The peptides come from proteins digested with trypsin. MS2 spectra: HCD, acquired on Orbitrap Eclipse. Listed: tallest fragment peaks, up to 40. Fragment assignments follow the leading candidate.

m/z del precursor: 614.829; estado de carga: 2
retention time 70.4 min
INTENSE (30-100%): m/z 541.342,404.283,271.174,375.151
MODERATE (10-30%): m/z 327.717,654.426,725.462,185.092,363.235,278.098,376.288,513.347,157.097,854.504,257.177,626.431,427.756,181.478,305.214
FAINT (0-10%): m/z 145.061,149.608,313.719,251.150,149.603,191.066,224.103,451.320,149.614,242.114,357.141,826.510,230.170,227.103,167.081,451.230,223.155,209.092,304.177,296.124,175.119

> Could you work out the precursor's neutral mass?
With 1.00728 as the proton mass, (m/z − 1.00728) × 2 = 1227.643 Da.

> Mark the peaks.
191.066 y2 +GD, 278.098 y3 +S, 375.151 y4 +P, 404.283 b1 +(+304.21)-V, 541.342 b2 +H, 654.426 b3 +L, 725.462 b4 +A, 363.235 b4(2+), 854.504 b5 +E, 427.756 b5(2+), 357.141 y4-H2O, 376.288 a1, 513.347 a2, 626.431 a3, 826.510 a5, 145.061 internal SG, 157.097 internal PS-CO, 167.081 internal PS-H2O, 185.092 internal PS, 209.092 internal EP-H2O, 223.155 internal HL-CO, 224.103 internal PSG-H2O, 227.103 internal EP, 242.114 internal PSG, 251.150 internal HL, 451.230 internal HLAE, 305.214 intact tag

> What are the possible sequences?
(+304.21)-VHLAEPSGD
Estimated confidence: 0.99
Also possible: none in contention

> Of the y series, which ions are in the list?
y2, y3 and y4.

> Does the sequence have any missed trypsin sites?
Count: 0.

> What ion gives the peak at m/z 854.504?
The peak at m/z 854.504 is assigned to b5, which represents the first 5 residues (VHLAE), charge 1+.